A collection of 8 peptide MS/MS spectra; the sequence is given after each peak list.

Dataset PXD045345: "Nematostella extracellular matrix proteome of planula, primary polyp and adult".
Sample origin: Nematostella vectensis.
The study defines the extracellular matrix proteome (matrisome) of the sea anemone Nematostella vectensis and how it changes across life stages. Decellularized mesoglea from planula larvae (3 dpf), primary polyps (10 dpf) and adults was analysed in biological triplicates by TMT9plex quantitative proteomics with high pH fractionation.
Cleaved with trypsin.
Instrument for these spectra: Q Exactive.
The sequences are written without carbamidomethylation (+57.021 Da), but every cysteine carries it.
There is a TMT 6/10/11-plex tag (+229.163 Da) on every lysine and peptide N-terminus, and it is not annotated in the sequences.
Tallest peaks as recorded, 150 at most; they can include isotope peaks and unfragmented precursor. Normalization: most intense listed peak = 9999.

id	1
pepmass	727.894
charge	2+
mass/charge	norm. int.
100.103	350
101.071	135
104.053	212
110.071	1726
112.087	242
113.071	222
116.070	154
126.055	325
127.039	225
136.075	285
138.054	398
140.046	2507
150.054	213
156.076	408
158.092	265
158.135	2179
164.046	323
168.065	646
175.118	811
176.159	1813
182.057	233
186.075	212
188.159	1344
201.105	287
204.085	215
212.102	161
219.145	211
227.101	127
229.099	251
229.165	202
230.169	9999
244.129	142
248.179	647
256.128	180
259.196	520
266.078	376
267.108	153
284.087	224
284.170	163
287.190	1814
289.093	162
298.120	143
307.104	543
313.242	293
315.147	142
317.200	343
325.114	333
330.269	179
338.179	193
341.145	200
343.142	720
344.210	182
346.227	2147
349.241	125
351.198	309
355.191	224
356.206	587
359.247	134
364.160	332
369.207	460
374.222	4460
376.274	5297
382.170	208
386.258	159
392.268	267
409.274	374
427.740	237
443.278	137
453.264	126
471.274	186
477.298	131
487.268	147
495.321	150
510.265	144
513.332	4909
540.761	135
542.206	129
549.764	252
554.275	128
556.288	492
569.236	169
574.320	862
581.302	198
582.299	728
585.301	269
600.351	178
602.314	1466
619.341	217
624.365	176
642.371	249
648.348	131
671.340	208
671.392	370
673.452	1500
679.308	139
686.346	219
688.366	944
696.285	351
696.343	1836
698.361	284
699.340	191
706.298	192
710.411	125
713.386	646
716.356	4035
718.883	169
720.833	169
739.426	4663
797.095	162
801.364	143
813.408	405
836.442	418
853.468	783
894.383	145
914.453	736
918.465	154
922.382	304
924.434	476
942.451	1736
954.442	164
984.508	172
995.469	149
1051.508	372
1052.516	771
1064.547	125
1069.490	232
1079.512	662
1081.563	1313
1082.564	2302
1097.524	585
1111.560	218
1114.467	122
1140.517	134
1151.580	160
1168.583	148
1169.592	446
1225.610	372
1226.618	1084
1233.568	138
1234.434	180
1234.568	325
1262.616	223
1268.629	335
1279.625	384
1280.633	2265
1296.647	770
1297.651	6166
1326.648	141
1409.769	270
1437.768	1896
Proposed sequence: GSPMNPEHK [0.99]
Annotation:
104.053 → M immonium
110.071 → H immonium
230.169 → tag ion
259.196 → a1
287.190 → b1
341.145 → int NPE
343.142 → int PMN
346.227 → a2
359.247 → y1-NH3
364.160 → int PEH
374.222 → b2
376.274 → y1
443.278 → a3
453.264 → b3-H2O
471.274 → b3
495.321 → y2-H2O
513.332 → y2
569.236 → int PMNPE
574.320 → a4
602.314 → b4
624.365 → y3-H2O
642.371 → y3
688.366 → a5
706.298 → int PMNPEH
716.356 → b5
718.883 → precursor-H2O 2+
739.426 → y4
813.408 → b6
836.442 → y5-NH3
853.468 → y5
914.453 → a7
924.434 → b7-H2O
942.451 → b7
984.508 → y6
1051.508 → a8
1079.512 → b8
1081.563 → y7
1168.583 → y8

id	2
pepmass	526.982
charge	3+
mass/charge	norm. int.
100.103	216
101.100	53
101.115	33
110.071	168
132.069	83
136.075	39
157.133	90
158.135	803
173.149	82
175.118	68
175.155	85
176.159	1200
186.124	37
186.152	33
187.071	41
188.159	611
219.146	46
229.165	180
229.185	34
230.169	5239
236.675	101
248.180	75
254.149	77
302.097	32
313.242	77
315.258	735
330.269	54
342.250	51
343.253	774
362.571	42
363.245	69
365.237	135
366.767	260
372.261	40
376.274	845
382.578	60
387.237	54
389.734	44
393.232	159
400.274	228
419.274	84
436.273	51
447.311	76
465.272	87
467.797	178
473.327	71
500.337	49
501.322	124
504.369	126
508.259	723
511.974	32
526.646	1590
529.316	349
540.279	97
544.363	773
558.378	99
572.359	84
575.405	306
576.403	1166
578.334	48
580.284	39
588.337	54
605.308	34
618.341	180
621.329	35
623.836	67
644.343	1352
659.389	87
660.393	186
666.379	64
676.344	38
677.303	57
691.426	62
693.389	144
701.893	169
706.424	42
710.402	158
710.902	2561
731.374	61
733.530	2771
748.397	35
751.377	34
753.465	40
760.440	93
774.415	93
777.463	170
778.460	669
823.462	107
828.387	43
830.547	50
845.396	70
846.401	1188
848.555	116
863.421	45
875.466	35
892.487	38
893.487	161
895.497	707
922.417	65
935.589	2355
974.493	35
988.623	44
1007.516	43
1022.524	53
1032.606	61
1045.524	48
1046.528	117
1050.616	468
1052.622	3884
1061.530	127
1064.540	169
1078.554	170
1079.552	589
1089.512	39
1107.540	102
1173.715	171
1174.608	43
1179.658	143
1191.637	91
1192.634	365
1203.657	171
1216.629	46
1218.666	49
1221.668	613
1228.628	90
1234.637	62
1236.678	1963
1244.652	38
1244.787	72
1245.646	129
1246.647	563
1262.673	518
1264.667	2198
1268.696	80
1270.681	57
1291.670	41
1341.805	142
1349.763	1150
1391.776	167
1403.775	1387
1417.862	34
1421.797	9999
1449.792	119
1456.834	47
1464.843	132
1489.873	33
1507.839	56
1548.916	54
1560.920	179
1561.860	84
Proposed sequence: IGEDSDKK [0.99]
Annotation:
230.169 → tag ion
302.097 → int GED
315.258 → a1
343.253 → b1
376.274 → y1
400.274 → b2
501.322 → a3
529.316 → b3
644.343 → b4
731.374 → b5
733.530 → y2
828.387 → b6-H2O
830.547 → y3-H2O
846.401 → b6
848.555 → y3
935.589 → y4
1032.606 → y5-H2O
1050.616 → y5
1179.658 → y6
1203.657 → b7
1218.666 → y7-H2O
1236.678 → y7

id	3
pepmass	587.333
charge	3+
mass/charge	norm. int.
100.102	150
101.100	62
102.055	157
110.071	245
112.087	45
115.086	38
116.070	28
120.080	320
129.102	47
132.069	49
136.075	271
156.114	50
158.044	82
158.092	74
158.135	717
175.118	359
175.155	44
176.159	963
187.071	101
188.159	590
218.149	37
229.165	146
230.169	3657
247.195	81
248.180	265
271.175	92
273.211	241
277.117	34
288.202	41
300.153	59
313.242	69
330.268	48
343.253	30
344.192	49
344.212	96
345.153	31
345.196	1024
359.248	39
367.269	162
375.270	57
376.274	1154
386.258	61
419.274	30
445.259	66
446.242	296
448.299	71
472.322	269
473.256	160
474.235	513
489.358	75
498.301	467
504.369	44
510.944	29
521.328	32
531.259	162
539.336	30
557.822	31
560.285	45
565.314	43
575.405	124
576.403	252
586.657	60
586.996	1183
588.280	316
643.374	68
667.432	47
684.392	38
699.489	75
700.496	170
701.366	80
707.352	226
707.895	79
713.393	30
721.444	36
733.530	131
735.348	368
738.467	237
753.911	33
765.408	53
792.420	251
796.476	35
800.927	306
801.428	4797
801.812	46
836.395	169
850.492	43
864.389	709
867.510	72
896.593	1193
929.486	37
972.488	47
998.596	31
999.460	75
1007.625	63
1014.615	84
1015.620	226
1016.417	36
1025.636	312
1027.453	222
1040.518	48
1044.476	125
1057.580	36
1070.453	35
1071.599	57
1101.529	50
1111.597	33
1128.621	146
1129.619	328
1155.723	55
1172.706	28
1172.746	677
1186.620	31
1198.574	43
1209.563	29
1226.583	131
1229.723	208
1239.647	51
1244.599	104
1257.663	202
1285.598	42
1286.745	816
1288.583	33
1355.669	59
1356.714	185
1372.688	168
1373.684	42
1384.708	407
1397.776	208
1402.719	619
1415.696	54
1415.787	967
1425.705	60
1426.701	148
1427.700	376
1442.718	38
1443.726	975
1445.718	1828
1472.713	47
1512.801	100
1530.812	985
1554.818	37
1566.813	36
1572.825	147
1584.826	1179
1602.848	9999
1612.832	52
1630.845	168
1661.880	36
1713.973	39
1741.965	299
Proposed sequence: DEGGFEYKK [0.99]
Annotation:
102.055 → E immonium
120.080 → F immonium
136.075 → Y immonium
230.169 → tag ion
345.196 → b1
359.248 → y1-NH3
367.269 → y2 2+
376.274 → y1
446.242 → a2
474.235 → b2
531.259 → b3
707.352 → a5
733.530 → y2
735.348 → b5
836.395 → a6
864.389 → b6
896.593 → y3
999.460 → a7
1007.625 → y4-H2O
1025.636 → y4
1027.453 → b7
1172.706 → y5
1229.723 → y6
1286.745 → y7
1356.714 → a8
1384.708 → b8
1397.776 → y8-H2O
1415.787 → y8

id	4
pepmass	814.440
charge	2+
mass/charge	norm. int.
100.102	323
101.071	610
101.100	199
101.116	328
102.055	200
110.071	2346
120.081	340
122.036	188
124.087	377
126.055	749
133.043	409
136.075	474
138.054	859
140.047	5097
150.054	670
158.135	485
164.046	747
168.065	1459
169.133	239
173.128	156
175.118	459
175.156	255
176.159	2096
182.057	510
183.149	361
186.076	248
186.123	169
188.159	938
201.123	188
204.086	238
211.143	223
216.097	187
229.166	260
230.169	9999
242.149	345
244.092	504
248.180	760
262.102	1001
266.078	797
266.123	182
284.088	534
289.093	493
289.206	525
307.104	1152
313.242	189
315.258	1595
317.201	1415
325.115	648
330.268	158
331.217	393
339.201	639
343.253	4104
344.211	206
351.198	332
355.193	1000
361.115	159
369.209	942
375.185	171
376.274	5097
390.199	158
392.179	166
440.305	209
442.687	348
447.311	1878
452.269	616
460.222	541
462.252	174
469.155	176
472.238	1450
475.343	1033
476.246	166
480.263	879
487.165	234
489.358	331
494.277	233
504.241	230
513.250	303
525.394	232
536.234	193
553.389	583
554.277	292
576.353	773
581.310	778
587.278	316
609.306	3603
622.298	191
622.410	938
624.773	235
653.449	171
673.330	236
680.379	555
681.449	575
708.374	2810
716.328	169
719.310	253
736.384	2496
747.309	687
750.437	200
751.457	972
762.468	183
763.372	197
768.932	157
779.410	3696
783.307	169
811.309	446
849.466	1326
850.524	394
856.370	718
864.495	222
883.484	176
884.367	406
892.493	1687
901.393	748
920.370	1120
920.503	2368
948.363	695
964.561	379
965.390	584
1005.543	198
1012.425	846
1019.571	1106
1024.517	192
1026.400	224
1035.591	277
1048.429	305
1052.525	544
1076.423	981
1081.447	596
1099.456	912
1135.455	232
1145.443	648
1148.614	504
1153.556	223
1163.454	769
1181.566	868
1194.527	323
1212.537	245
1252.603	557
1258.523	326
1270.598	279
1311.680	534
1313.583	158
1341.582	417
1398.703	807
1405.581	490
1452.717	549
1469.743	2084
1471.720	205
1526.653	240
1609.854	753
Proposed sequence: SYEVAICEAK [0.99]
Annotation:
102.055 → E immonium
133.043 → C(cam) immonium
136.075 → Y immonium
230.169 → tag ion
289.206 → a1
317.201 → b1
361.115 → int CEA
376.274 → y1
392.179 → int YEV
447.311 → y2
452.269 → a2
462.252 → b2-H2O
480.263 → b2
576.353 → y3
581.310 → a3
609.306 → b3
680.379 → a4
708.374 → b4
736.384 → y4
779.410 → b5
849.466 → y5
864.495 → a6
892.493 → b6
920.503 → y6
1019.571 → y7
1052.525 → b7
1148.614 → y8
1181.566 → b8
1252.603 → b9
1311.680 → y9

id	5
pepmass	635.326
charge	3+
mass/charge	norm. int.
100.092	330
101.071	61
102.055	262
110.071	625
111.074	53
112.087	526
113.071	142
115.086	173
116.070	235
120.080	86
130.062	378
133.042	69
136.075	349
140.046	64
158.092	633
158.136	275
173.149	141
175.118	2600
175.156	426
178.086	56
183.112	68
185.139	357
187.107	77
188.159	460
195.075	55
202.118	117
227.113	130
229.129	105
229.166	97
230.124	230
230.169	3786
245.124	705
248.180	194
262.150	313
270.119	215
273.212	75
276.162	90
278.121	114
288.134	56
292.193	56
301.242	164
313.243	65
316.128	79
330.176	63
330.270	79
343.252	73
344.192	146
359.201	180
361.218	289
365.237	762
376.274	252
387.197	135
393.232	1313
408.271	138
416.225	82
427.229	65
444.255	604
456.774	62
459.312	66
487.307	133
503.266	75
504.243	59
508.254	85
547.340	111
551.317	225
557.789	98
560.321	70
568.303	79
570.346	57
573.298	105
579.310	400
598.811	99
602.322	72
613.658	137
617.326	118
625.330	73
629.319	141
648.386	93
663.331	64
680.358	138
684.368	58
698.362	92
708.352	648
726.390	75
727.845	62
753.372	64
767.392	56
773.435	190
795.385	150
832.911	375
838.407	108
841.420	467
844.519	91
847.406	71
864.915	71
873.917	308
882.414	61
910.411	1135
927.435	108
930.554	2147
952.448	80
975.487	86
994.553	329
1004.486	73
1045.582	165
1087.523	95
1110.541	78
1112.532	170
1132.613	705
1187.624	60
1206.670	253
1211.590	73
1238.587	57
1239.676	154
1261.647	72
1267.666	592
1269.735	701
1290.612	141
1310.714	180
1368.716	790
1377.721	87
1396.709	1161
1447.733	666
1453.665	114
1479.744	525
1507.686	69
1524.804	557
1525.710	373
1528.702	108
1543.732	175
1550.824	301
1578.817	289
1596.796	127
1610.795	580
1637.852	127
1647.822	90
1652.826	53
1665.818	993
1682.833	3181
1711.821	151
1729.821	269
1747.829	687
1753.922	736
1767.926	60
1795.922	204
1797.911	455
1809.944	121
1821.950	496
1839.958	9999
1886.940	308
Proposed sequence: YWESDKEM(ox)VSR [0.99]
Annotation:
102.055 → E immonium
112.087 → R-NH3 immonium
136.075 → Y immonium
158.092 → y1-NH3
175.118 → y1
230.169 → tag ion
245.124 → y2-NH3
262.150 → y2
344.192 → y3-NH3
361.218 → y3
365.237 → a1
393.232 → b1
444.255 → y4-CH4SO
508.254 → y4
551.317 → a2
560.321 → int SDK
573.298 → y5-CH4SO
579.310 → b2
598.811 → y8 2+
625.330 → b6-H2O 2+
629.319 → precursor-H2O 3+
663.331 → y9 2+
680.358 → a3
708.352 → b3
767.392 → a4
795.385 → b4
882.414 → a5
910.411 → b5
930.554 → y6-CH4SO
994.553 → y6
1045.582 → y7-CH4SO
1132.613 → y8-CH4SO
1239.676 → a6
1261.647 → y9-CH4SO
1267.666 → b6
1368.716 → a7
1396.709 → b7
1447.733 → y10-CH4SO
1479.744 → b8-CH4SO
1543.732 → b8
1578.817 → b9-CH4SO
1711.821 → b10-H2O

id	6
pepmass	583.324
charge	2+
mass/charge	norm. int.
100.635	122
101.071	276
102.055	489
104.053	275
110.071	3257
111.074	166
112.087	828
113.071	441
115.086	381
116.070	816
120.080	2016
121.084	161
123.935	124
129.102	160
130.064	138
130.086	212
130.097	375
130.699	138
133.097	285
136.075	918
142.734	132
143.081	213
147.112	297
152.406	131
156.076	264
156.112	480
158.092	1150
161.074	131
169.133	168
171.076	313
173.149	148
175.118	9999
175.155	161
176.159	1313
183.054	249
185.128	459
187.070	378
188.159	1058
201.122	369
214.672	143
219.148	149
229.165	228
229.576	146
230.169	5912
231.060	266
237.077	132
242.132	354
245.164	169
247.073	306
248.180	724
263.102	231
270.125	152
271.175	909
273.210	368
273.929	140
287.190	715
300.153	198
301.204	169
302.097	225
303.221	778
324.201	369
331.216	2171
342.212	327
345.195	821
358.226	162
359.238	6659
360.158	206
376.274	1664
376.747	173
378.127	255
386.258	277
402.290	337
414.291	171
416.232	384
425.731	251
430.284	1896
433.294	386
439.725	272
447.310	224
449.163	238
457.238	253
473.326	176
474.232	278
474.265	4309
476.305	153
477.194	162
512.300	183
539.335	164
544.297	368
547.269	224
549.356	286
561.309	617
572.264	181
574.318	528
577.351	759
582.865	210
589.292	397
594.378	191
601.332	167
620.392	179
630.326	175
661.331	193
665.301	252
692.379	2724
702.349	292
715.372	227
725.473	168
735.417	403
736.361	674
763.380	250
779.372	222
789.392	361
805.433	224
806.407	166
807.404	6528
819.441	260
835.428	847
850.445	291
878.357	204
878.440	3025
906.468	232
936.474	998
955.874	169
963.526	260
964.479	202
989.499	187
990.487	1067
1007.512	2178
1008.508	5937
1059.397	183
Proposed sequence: TVFDDAIR [0.99]
Annotation:
112.087 → R-NH3 immonium
120.080 → F immonium
121.084 → F immonium 13C
158.092 → y1-NH3
175.118 → y1
185.128 → int AI
187.070 → int DA
230.169 → tag ion
231.060 → int DD
263.102 → int FD
271.175 → y2-NH3
300.153 → int DAI
302.097 → int DDA
303.221 → a1
331.216 → b1
342.212 → y3-NH3
359.238 → y3
378.127 → int FDD
402.290 → a2
430.284 → b2
449.163 → int FDDA
457.238 → y4-NH3
474.265 → y4
477.194 → int VFDD
549.356 → a3
572.264 → y5-NH3
574.318 → precursor-H2O 2+
577.351 → b3
589.292 → y5
692.379 → b4
736.361 → y6
789.392 → b5-H2O
807.404 → b5
835.428 → y7
850.445 → a6
878.440 → b6

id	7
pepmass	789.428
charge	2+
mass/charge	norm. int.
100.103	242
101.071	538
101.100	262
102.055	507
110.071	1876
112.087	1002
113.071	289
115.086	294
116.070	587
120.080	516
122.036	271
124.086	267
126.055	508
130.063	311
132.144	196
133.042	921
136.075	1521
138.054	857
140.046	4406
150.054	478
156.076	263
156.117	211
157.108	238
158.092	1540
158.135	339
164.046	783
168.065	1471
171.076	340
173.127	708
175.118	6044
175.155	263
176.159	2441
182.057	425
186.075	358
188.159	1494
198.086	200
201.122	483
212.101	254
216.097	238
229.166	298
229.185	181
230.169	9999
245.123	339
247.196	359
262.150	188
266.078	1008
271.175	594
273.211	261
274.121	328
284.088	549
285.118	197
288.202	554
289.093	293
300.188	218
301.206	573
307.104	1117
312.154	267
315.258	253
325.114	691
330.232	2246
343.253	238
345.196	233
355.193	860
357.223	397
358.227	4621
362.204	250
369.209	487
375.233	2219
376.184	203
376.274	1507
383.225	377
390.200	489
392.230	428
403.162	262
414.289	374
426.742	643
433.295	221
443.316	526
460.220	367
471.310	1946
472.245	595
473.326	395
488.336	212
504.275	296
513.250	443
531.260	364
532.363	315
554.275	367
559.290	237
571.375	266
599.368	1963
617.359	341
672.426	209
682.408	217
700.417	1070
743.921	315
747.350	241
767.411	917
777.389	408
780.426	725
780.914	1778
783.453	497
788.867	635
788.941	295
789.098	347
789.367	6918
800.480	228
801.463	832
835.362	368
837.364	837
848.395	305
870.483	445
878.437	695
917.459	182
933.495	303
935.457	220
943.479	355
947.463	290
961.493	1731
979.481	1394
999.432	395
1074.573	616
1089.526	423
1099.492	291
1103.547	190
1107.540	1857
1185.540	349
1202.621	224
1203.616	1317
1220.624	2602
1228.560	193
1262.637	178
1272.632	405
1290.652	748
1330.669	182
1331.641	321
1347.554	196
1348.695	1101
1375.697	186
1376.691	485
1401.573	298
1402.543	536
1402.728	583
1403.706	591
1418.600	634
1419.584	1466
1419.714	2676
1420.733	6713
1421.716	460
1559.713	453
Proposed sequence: QLQTTCLESLR [0.99]
Annotation:
101.071 → Q immonium
102.055 → E immonium
112.087 → R-NH3 immonium
133.042 → C(cam) immonium
157.108 → y1-H2O
158.092 → y1-NH3
175.118 → y1
230.169 → tag ion
271.175 → y2-NH3
288.202 → y2
330.232 → a1
357.223 → y3-H2O
358.227 → b1
375.233 → y3
403.162 → int CLE
443.316 → a2
471.310 → b2
504.275 → y4
554.275 → y9 2+
571.375 → a3
599.368 → b3
617.359 → y5
672.426 → a4
682.408 → b4-H2O
700.417 → b4
777.389 → y6
780.426 → precursor-H2O 2+
780.914 → precursor-NH3 2+
783.453 → b5-H2O
801.463 → b5
878.437 → y7
933.495 → a6
943.479 → b6-H2O
961.493 → b6
979.481 → y8
1074.573 → b7
1089.526 → y9-H2O
1107.540 → y9
1202.621 → y10-H2O
1203.616 → b8
1220.624 → y10
1272.632 → b9-H2O
1290.652 → b9

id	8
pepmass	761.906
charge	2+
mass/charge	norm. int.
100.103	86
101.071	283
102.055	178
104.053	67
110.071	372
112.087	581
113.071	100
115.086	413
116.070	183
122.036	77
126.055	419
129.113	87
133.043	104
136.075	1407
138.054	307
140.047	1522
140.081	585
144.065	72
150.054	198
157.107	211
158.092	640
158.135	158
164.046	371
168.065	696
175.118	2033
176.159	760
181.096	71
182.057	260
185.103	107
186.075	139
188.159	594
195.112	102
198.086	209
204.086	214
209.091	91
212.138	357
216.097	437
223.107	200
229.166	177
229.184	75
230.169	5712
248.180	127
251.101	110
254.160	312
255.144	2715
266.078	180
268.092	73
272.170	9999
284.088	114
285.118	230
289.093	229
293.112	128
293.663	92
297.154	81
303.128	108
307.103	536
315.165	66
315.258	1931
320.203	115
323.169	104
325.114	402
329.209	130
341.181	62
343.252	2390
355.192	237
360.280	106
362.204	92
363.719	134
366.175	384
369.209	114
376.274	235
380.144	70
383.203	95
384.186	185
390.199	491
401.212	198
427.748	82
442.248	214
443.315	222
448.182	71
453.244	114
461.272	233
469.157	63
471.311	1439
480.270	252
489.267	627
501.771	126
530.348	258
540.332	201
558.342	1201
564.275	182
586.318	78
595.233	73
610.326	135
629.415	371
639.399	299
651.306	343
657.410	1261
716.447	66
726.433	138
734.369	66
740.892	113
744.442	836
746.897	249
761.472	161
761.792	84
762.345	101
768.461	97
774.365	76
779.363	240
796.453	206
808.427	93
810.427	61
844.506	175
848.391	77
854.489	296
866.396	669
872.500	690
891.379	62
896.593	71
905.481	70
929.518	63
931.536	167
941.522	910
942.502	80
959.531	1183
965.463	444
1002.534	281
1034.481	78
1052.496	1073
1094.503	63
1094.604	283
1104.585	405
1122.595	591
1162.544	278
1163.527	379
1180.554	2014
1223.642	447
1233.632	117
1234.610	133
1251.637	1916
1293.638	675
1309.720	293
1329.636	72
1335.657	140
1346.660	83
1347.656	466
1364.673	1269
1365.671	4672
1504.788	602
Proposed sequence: IQSVSQSYEPR [0.99]
Annotation:
101.071 → Q immonium
102.055 → E immonium
112.087 → R-NH3 immonium
129.113 → R immonium
136.075 → Y immonium
157.107 → y1-H2O
158.092 → y1-NH3
175.118 → y1
198.086 → int QS-H2O
216.097 → int QS
223.107 → int SY-CO
230.169 → tag ion
251.101 → int SY
254.160 → y2-H2O
255.144 → y2-NH3
272.170 → y2
285.118 → int SQS-H2O
293.112 → int YE
297.154 → int QSV-H2O
303.128 → int SQS
315.165 → int QSV
315.258 → a1
343.252 → b1
380.144 → int SYE
383.203 → y3-H2O
384.186 → y3-NH3
401.212 → y3
443.315 → a2
471.311 → b2
530.348 → a3
540.332 → b3-H2O
558.342 → b3
564.275 → y4
629.415 → a4
639.399 → b4-H2O
651.306 → y5
657.410 → b4
716.447 → a5
726.433 → b5-H2O
744.442 → b5
779.363 → y6
844.506 → a6
848.391 → y7-H2O
854.489 → b6-H2O
866.396 → y7
872.500 → b6
931.536 → a7
941.522 → b7-H2O
942.502 → b7-NH3
959.531 → b7
965.463 → y8
1034.481 → y9-H2O
1052.496 → y9
1094.604 → a8
1104.585 → b8-H2O
1122.595 → b8
1162.544 → y10-H2O
1163.527 → y10-NH3
1180.554 → y10
1223.642 → a9
1233.632 → b9-H2O
1234.610 → b9-NH3
1251.637 → b9